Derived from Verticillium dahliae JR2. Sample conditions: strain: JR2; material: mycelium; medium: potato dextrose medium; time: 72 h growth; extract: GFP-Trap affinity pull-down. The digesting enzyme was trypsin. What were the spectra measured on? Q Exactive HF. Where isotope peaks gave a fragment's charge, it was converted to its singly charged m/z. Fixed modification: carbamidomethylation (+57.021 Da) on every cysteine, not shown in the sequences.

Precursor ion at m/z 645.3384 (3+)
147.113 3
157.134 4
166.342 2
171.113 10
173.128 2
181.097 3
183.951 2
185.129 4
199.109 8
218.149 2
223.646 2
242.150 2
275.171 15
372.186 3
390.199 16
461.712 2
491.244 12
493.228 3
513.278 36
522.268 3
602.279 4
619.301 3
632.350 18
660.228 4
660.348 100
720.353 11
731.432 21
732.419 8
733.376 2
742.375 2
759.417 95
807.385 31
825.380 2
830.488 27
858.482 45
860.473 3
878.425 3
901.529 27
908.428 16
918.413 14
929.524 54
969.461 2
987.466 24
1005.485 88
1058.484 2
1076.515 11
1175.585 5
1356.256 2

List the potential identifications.
RLENFVVAPTSTQTN(deam)GAK
How sure: almost certain

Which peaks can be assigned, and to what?
* 147.113 = y(1)
* 171.113 = internal VA
* 181.097 = internal PT-H2O
* 199.109 = internal PT
* 218.149 = y(2)
* 275.171 = y(3)
* 372.186 = y(4)-H2O
* 390.199 = y(4)
* 491.244 = y(5)
* 513.278 = b(4)
* 602.279 = y(6)-NH3
* 619.301 = y(6)
* 632.350 = a(5)
* 660.348 = b(5)
* 720.353 = y(7)
* 759.417 = b(6)
* 807.385 = y(8)
* 830.488 = a(7)
* 858.482 = b(7)
* 901.529 = a(8)
* 908.428 = y(9)
* 929.524 = b(8)
* 987.466 = y(10)-H2O
* 1005.485 = y(10)
* 1076.515 = y(11)
* 1175.585 = y(12)

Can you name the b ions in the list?
b4, b5, b6, b7 and b8.

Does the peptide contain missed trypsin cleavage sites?
1, after R1.

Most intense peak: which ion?
At m/z 660.348: b(5), corresponding to the first 5 residues (RLENF), charge 1+.